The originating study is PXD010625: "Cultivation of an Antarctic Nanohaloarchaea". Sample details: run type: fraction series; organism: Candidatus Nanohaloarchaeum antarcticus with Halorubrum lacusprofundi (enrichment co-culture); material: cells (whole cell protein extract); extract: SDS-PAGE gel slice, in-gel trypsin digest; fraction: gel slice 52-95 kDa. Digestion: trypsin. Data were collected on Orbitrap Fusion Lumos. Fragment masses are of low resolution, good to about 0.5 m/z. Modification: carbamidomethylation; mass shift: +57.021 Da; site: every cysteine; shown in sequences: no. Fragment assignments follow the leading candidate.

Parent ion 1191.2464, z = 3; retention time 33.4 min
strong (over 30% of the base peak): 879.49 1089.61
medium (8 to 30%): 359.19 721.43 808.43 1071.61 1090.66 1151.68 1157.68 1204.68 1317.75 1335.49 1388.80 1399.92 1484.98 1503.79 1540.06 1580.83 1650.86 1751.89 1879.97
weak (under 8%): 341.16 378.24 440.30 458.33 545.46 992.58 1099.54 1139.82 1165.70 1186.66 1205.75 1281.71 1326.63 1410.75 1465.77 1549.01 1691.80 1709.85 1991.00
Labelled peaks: 359.19 [b4-18] | 378.24 [y4] | 440.30 [y10^2+] | 458.33 [b5-18] | 545.46 [y12^2+] | 721.43 [y8] | 808.43 [y9] | 879.49 [y10] | 992.58 [y11] | 1071.61 [y12-18] | 1089.61 [y12] | 1090.66 [y12 isotope] | 1151.68 [y36-18^3+] | 1157.68 [y36^3+] | 1186.66 [y13-18] | 1204.68 [y13] | 1281.71 [b26-18^2+] | 1317.75 [y14] | 1335.49 [y28^2+] | 1388.80 [y15] | 1399.92 [y29^2+] | 1484.98 [y31^2+] | 1503.79 [y16] | 1540.06 [y32-18^2+] | 1549.01 [y32^2+] | 1650.86 [y17] | 1751.89 [y18]
Ranking:
#1 TSTSVQGLEGSDTLKGTSATFN[Deamidated]ALDPIASGNTASGSK (0.85)
Modifications: deamidation on N22; Elemental formula: C148H243N41O61; Theoretical neutral mass: 3570.7173 Da; Bonds covered: 17 of 36; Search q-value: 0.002; Stretches of unproven order: S2-V5, G7-L8, G10-A19, G30-A33, S34-K37